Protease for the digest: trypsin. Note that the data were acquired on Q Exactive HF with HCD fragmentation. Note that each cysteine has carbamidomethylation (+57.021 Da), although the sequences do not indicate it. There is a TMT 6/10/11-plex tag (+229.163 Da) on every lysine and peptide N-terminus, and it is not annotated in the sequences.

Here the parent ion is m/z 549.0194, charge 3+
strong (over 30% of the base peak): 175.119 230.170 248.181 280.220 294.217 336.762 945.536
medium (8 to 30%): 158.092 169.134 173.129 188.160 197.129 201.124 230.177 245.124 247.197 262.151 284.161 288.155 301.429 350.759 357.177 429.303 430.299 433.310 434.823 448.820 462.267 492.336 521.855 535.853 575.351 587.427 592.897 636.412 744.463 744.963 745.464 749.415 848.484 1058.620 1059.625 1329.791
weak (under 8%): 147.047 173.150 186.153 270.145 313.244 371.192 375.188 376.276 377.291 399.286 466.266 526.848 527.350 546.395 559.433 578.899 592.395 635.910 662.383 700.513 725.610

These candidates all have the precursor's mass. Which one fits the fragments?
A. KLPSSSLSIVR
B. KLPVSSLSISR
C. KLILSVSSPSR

Option: B; peptide: KLPVSSLSISR. Matches among the b and y ions: 9 for A, 19 for B and 8 for C.

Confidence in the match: very high
Fragment matches: 175.12 = y1, 262.15 = y2, 462.27 = y4, 575.35 = y5, 662.38 = y6, 749.42 = y7, 848.48 = y8, 945.54 = y9, 1058.62 = y10, 587.43 = b1, 294.22 = b1++, 700.51 = b2, 350.76 = b2++, 399.29 = b3++, 448.82 = b4++, 492.34 = b5++, 535.85 = b6++, 592.40 = b7++, 635.91 = b8++, 158.09 = y1-NH3, 245.12 = y2-NH3, 526.85 = b6-H2O++, 559.43 = a1, 169.13 = int PV-CO, 173.13 = int SL-CO, 197.13 = int PV, 201.12 = int SL, 270.15 = int SSL-H2O, 284.16 = int PVS, 288.16 = int SSL, 371.19 = int PVSS, 375.19 = int SSLS, 230.17 = tag ion, 527.35 = b6-H2O++ M+1, 592.90 = b7++ M+1, 636.41 = b8++ M+1